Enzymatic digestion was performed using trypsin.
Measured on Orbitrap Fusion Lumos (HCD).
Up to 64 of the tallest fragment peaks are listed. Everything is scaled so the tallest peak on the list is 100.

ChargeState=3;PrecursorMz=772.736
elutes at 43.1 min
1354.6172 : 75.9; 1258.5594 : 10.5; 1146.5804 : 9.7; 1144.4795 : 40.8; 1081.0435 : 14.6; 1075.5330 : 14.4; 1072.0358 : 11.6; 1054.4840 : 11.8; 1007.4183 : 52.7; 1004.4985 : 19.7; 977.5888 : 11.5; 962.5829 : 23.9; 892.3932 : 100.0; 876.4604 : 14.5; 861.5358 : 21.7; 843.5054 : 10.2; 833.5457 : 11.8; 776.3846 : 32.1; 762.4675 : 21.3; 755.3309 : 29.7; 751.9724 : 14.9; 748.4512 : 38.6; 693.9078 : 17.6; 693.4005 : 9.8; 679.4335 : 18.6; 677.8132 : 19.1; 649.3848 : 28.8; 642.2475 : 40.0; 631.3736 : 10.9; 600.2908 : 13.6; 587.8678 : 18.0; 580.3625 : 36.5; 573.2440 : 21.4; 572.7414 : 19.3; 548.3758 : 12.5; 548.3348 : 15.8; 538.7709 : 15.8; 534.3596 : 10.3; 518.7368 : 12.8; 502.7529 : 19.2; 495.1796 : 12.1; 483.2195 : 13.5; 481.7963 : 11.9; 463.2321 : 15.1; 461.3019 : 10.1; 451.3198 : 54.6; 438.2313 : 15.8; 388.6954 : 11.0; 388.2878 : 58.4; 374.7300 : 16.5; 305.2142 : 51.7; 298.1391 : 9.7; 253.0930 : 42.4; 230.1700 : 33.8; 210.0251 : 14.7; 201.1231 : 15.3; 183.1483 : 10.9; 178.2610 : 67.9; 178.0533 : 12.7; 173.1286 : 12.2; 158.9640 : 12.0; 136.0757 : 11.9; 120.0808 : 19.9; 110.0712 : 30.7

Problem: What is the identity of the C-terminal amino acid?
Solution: Arginine (R).

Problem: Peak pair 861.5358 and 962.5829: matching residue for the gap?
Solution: The observed gap, 101.0471, agrees with the residue mass of threonine (T), 101.0477.

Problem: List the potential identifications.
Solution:
#1 VTDK[TMTpro]LTPIHDHIFC[Carbamidomethyl]C[Carbamidomethyl]R: 0.99

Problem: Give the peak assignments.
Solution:
immonium H	110.0712
immonium F	120.0808
a2	173.1286
b2	201.1231
b3-H2O	298.1391
tag ion	305.2142
b4(2+)	374.7300
int(PIHD)	463.2321
b6(2+)	481.7963
y3	495.1796
y8(2+)	572.7414
y8(2+) 13C	573.2440
int(PIHDH)	600.2908
int(TDK[TMTpro]-H2O)	631.3736
y4	642.2475
int(TDK[TMTpro])	649.3848
y10(2+)	677.8132
b4	748.4512
y5	755.3309
int(TDK[TMTpro]L)	762.4675
a5	833.5457
b5	861.5358
y6	892.3932
b6	962.5829
y7	1007.4183
y8	1144.4795
y10	1354.6172

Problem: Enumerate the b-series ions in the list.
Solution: b2, b4, b5 and b6.

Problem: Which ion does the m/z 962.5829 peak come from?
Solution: The peak at m/z 962.5829 is the ion b6, which here means the first 6 residues (VTDKLT), charge 1+.

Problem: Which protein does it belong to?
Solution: Proteasome subunit beta type-6 (Psmb6, Q60692), residues 63 to 78.